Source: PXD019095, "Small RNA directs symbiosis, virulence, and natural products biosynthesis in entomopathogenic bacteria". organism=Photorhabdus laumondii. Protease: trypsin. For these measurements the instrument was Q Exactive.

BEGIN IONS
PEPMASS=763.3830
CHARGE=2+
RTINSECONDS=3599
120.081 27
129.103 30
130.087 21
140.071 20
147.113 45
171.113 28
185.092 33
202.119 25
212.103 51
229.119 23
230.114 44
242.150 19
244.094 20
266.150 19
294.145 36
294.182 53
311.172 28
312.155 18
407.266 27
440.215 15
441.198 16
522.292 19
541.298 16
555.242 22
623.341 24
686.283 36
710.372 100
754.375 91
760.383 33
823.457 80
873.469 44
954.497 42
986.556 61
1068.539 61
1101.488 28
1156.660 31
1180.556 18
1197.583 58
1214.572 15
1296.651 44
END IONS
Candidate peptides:
* QTVENMLSTDLFK, confident, 99%
Modifications: none
Formula: C66H108N16O23S
Share of listed intensity explained: 76%
Cleavages seen: 11 of 12
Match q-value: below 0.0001
Organism: Photorhabdus laumondii
Measured neutral mass: 1524.751 Da
Stretches of unproven order: Q1-T2
Assignments: imm(F) at 120.08; y1-H2O+ at 129.10; y1-NH3+ at 130.09; y1+ at 147.11; a2+ at 202.12; b2-H2O+ at 212.10; int. VE at 229.12; b2+ at 230.11; int. EN at 244.09; y2+ at 294.18; b3-H2O+ at 311.17; b3-NH3+ at 312.16; y3+ at 407.27; b4-H2O+ at 440.22; b4-NH3+ at 441.20; y4+ at 522.29; b5-NH3+ at 555.24; y5+ at 623.34; b6-NH3+ at 686.28; y6+ at 710.37; p-H2O++ at 754.38; y7+ at 823.46; y8+ at 954.50; y9+ at 1068.54; b10-H2O+ at 1101.49; y10-NH3+ at 1180.56; y10+ at 1197.58; b11-H2O+ at 1214.57; y11+ at 1296.65
Probable co-eluting peptide: VAAEGIILAEVAADGK [z=2] - b2+ at 171.11; b3+ at 242.15; b6+ at 541.30; y8+ at 760.38; y9+ at 873.47; y10+ at 986.56; y12+ at 1156.66